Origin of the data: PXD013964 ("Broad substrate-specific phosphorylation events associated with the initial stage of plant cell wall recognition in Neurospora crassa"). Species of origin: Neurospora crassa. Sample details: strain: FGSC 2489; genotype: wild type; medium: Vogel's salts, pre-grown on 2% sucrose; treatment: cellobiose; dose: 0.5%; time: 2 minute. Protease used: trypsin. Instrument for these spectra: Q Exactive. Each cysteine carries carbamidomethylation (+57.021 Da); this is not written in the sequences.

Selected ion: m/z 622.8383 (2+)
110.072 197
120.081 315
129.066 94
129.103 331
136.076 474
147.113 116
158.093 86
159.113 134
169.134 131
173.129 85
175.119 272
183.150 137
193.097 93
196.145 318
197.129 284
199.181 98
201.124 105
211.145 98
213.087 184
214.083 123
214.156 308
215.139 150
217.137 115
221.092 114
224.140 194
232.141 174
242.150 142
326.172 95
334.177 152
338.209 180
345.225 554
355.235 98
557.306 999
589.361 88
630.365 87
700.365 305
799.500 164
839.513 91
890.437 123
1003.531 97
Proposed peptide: QLLAFDPDLGR
Confidence: 99%
Modifications: none; Calculated monoisotopic mass: 1243.6561 Da; Mass error: +4.8 ppm; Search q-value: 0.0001; Neutral mass: 1243.662 Da
Marked peaks: 175.12 is y1 +R; 232.14 is y2 +G; 345.23 is y3 +L; 557.31 is y5 +PD; 890.44 is y8 +AFD; 1003.53 is y9 +L; 242.15 is b2 +QL; 355.24 is b3 +L; 158.09 is y1-NH3; 224.14 is b2-H2O; 338.21 is b3-NH3; 214.16 is a2; 213.09 is internal DP; 326.17 is internal PDL; 120.08 is imm. F